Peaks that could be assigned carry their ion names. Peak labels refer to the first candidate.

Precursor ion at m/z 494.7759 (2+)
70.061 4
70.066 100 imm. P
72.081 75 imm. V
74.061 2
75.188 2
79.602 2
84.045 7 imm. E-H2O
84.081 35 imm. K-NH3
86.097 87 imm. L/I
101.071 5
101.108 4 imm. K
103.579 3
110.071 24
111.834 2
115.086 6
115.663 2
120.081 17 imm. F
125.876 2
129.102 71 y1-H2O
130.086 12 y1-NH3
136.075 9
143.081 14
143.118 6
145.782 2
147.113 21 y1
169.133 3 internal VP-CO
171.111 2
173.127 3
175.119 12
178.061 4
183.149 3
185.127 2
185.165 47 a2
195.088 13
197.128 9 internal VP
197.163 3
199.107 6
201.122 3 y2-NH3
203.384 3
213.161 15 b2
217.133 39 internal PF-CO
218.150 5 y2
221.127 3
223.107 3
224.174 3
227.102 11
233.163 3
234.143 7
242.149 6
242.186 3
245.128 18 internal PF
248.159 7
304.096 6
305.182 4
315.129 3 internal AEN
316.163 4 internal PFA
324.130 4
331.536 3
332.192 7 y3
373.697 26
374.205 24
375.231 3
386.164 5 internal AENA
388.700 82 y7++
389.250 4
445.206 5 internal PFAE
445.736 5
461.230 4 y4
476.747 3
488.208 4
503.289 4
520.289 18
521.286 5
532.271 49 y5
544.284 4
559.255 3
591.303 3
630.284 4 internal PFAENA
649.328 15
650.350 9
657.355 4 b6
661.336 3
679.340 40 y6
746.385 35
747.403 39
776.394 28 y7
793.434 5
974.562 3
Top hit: LVPFAENAK, 0.99
Modified residues: none | Mass error: -1.7 ppm | Intensity explained: 66% | Cleavages seen: 7 of 8 | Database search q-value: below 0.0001 | Observed mass: 987.537 Da | Order not shown by the fragments: L1-V2

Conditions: The origin of the sample is Maribacter sp. MAR_2009_72. Sample details: strain: MAR_2009_72 (DSM 29384); material: cells; medium: HaHa_100V with 0.3 g/L casamino acids; treatment: galactose; dose: 2 g/L; time: harvest at OD600 0.25. Digestion enzyme: trypsin. How were the spectra acquired? On Q Exactive HF, using HCD.